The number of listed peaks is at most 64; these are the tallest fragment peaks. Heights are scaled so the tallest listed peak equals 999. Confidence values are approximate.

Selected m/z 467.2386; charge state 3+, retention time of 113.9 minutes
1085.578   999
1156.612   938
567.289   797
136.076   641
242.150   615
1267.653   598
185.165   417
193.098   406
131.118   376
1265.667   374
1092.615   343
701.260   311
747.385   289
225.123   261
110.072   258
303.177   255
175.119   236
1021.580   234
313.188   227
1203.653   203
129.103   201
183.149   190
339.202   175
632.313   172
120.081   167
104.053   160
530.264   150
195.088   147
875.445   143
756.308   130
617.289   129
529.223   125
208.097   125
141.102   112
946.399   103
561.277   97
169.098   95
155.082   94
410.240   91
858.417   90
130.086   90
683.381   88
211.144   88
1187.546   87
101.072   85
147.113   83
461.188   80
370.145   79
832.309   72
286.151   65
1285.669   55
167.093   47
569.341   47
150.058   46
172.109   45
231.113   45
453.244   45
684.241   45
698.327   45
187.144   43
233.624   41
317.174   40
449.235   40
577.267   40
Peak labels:
m/z 147.113: y1+ +K
m/z 449.235: y4+ +SNT
m/z 225.123: y4++
m/z 946.399: y8+
m/z 1187.546: y10+ +IQ
m/z 683.381: b6+
m/z 129.103: y1-H2O+
m/z 130.086: y1-NH3+
m/z 529.223: y9-NH3++
m/z 185.165: a2+
m/z 101.072: imm(Q)
m/z 104.053: imm(M)
m/z 110.072: imm(H)
Top candidate: VIIQDNMHSNTK
Confidence: 90%
Not ruled out: none
Mass error: +1.0 ppm
Cleavages seen: 5 of 11
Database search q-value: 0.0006
Order taken from the database: V1-I2, I3-Q4, D5-N6, M7-H8, S9-T11
Likely also present: IQAPLQNPM[+15.9949]NKK, charge 3, m/z 466.59; its peaks: b2+ 242.150, b3+ 313.188, b4+ 410.240, y6+ 747.385, y7+ 875.445, y9+ 1085.578, y10+ 1156.612

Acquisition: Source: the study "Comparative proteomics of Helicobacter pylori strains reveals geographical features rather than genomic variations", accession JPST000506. Recorded for this sample: organism: Helicobacter pylori. Enzymatic digestion was performed using trypsin.